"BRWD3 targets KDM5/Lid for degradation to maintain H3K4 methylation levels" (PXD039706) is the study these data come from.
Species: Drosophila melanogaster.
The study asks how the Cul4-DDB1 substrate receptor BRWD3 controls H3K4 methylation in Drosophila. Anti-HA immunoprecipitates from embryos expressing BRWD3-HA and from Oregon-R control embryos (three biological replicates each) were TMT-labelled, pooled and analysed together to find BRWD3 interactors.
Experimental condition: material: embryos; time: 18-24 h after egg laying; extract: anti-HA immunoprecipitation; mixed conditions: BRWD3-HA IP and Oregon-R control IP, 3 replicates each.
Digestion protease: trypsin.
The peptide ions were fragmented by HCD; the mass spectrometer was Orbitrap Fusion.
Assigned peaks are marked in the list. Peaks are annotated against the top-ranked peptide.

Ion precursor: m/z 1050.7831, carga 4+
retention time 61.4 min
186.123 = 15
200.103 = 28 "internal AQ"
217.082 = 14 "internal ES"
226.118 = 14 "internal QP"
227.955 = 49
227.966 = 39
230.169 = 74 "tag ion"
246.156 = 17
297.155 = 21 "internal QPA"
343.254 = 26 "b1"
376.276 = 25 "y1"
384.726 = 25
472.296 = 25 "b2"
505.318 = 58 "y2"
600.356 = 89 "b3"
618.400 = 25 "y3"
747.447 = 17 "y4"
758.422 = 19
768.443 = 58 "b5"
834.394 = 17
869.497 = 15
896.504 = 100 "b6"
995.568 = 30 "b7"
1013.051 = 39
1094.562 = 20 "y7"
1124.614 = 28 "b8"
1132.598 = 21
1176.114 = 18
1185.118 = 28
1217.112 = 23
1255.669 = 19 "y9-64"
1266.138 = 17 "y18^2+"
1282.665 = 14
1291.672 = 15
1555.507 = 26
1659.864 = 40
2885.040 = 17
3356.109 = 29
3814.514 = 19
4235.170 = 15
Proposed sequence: [TMT6plex]-IEQPAQVESESQNVDEVGK[TMT6plex]PEEPQAEM[Oxidation]EIEK[TMT6plex]
Est. probability: 90%
PTMs: a TMT 6/10/11-plex tag on the N-terminus, a TMT 6/10/11-plex tag on K19, oxidation on M27 and a TMT 6/10/11-plex tag on K31
Molecular formula: C170[13C]12H294N41[15N]3O66S
Monoisotopic mass: 4199.1036 Da
Precursor error: -0.1 ppm
Share of listed intensity explained: 58%
Bonds covered: 13 of 30
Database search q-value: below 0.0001
From protein: Ecdysone-inducible gene E1 (ImpE1, Q9VSJ0)
Position in protein: 598-628
Observed mass: 4199.103 Da
Order taken from the database: P4-A5, S9-N13, V14-Q24, A25-M27